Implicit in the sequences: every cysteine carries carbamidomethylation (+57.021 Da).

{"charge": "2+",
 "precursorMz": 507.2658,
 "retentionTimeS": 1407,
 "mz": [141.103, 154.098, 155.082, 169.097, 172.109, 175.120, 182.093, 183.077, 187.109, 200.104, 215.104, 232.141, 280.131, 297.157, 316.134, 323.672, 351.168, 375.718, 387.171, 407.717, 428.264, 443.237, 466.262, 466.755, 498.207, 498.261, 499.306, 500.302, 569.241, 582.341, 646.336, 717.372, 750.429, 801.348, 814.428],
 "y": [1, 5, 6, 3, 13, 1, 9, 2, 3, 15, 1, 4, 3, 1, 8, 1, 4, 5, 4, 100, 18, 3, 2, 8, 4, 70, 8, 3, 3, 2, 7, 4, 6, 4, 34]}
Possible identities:
- QAPAM(ox)APVGR: 99%
Modifications: oxidation on M5 | Molecular formula: C42H72N14O13S | Intensity explained: 91% | Bond coverage: 8 of 9 | From protein: FAST kinase domain-containing protein 4 (TBRG4, Q969Z0) | Residues: 19-28 | Neutral mass: 1012.517 Da | Order not shown by the fragments: P7-V8
Labelled peaks: y1 = 175.120 | y2 = 232.141 | y4 = 428.264 | y5 = 499.306 | y6 = 646.336 | y6(2+) = 323.672 | y7 = 717.372 | y8 = 814.428 | y8(2+) = 407.717 | y9(2+) = 443.237 | b2 = 200.104 | b3 = 297.157 | y6-64 = 582.341 | y8-64 = 750.429 | y8-64(2+) = 375.718 | b2-18 = 182.093 | b2-17 = 183.077 | b3-17 = 280.131 | b4-17 = 351.168 | b5-17 = 498.207 | b6-17 = 569.241 | a2 = 172.109 | p-18(2+) = 498.261 | AP-28 internal = 141.103 | AP internal = 169.097 | PAM(ox) internal = 316.134 | APAM(ox) internal = 387.171

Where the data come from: Species: Homo sapiens. Protease: trypsin. Precursors were fragmented using HCD.